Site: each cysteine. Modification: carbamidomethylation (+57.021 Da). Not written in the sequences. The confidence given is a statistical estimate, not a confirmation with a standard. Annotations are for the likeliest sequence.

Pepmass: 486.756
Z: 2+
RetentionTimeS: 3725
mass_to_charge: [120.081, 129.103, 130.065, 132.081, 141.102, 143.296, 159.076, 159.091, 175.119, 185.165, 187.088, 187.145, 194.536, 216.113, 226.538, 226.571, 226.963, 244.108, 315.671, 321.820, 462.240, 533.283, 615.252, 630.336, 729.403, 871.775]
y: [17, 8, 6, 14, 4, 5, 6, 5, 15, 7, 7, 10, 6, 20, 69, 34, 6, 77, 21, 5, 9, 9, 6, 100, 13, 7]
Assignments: 159.091 = W immonium; 175.119 = y1; 216.113 = a2; 244.108 = b2; 315.671 = y5 2+; 533.283 = y4; 630.336 = y5; 729.403 = y6
Proposed peptide: GWVPAWTR - 99%
Modified residues: none
Matched intensity: 54%
Protein match: Mitochondrial carrier (FOMPIDRAFT_1133094, S8DV41)

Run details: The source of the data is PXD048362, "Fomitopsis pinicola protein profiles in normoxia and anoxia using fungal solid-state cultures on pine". The analysed material came from Fomitopsis pinicola. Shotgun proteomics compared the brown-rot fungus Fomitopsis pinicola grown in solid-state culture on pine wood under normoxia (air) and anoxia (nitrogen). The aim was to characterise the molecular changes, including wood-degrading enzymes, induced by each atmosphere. Proteins were proteolysed with trypsin. Instrument: Orbitrap Exploris 480.